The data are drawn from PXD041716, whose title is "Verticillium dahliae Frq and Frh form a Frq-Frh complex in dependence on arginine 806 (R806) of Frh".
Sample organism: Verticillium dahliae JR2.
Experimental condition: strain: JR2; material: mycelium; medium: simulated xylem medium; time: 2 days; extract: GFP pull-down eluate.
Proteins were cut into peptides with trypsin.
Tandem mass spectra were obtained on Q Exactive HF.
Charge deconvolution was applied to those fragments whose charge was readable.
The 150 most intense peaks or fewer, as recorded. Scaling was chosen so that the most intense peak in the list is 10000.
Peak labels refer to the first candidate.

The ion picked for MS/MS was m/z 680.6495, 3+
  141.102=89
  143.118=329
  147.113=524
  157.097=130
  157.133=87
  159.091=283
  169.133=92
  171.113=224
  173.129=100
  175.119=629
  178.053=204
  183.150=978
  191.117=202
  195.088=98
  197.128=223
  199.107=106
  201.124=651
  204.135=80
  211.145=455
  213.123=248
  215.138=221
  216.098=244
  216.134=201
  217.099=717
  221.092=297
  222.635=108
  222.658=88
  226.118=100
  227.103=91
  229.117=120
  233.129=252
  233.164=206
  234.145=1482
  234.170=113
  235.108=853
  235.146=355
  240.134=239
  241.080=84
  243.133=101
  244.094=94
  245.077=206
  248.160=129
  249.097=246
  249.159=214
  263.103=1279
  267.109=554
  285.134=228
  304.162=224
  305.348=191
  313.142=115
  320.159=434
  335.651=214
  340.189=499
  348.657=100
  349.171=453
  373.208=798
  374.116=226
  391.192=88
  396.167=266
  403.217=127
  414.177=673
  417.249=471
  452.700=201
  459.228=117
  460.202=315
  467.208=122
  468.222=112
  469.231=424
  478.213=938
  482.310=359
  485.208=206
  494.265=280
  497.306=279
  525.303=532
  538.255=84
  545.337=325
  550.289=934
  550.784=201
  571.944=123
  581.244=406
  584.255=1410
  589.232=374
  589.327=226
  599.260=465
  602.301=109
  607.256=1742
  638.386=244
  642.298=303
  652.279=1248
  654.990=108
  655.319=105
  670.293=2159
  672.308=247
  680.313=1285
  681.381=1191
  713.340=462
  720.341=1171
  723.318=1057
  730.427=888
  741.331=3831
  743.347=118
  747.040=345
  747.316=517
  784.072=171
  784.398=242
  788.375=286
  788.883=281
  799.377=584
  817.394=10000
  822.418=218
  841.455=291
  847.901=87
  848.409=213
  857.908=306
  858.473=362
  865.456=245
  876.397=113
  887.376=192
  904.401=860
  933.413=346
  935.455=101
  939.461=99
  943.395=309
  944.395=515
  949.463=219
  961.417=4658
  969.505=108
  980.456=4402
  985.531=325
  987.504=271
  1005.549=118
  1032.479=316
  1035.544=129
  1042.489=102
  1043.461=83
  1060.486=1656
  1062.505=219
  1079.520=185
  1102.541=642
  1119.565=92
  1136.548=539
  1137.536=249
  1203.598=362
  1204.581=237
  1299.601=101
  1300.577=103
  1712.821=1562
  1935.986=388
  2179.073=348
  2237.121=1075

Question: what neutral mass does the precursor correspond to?
Evaluating 3 × (m/z − 1.00728) gives 2038.927 Da.

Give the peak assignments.
817.394: y7, 961.417: b9, 980.456: y8, 741.331: b7, 670.293: b6, 607.256: y5, 1060.486: b10, 234.145: y2, 584.255: internal PIEED, 652.279: b6-H2O, 720.341: y6, 723.318: b7-H2O, 183.150: internal PI-CO, 478.213: y4, 904.401: b8, 235.108: internal AY, 414.177: b3, 799.377: y7-H2O, 267.109: b2, 1136.548: y10, 147.113: y1, 944.395: b9-NH3, 340.189: internal PIE, 599.260: b5, 713.340: a7, 211.145: internal PI, 349.171: y3, 320.159: internal YGV, 469.231: internal PIEE, 581.244: b5-H2O, 235.146: y2 iso1, 460.202: y4-H2O, 642.298: a6, 221.092: internal YG, 396.167: b3-H2O, 249.097: b2-H2O, 285.134: internal HF, 374.116: internal EED, 215.138: internal IE-CO, 1062.505: y9-NH3, 335.651: b6²⁺, 245.077: internal ED, 452.700: b8²⁺, 216.134: y2-H2O, 887.376: b8-NH3, 1079.520: y9, 157.097: internal GV, 467.208: b4-H2O, 876.397: a8, 243.133: internal IE, 1299.601: y11, 1043.461: b10-NH3

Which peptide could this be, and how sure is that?
EHFANAAYGVYPIEEDSK
ID confidence: 99%

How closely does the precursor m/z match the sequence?
The theoretical value, m/z 680.6497, yields a relative error of -0.3 ppm.

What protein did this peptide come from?
F-actin-capping protein subunit alpha (BJF96_g2894, A0AA45ANG6), residues 125 to 142.